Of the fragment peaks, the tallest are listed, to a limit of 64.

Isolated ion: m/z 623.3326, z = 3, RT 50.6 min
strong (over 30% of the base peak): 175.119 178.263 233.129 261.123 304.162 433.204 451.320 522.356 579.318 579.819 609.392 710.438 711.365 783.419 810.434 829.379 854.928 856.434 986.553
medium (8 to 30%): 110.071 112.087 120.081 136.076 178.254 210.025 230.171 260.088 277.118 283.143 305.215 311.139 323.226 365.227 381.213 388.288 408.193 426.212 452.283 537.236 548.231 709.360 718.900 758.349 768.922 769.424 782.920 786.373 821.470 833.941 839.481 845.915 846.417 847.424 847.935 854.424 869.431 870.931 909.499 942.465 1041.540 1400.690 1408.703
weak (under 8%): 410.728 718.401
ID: (tmtpro)-FSGDVVLAARDEER (0.99)
Modifications: a TMTpro tag on the N-terminus | Elemental formula: C74[13C]7H131N21[15N]2O27 | Calculated mass: 1866.9760 Da | Mass error: -0.0 ppm | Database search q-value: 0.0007 | From protein: Carbonyl reductase [NADPH] 1 (Cbr1, P48758) | Precursor neutral mass: 1866.976 Da
Peak assignments: 112.087 (immonium R-NH3); 120.081 (immonium F); 175.119 (y1); 260.088 (internal-SGD); 304.162 (y2); 305.215 (intact tag); 433.204 (y3); 452.283 (b1); 548.231 (y4); 579.318 (y10^2+); 579.819 (y10^2+ M+1); 711.365 (b4); 718.401 (b11^2+); 758.349 (y6-NH3); 782.920 (b12^2+); 783.419 (b12^2+ M+1); 810.434 (b5); 829.379 (y7-NH3); 909.499 (b6); 942.465 (y8-NH3); 1041.540 (y9-NH3)

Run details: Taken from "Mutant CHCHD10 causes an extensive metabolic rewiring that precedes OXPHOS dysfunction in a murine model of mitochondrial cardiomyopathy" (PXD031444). The sample was obtained from Mus musculus. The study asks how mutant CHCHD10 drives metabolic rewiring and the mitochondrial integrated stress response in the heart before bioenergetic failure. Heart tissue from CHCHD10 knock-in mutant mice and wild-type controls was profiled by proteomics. Recorded for this sample: material: heart. The peptides come from proteins digested with trypsin. Setup: Orbitrap Fusion Lumos, HCD.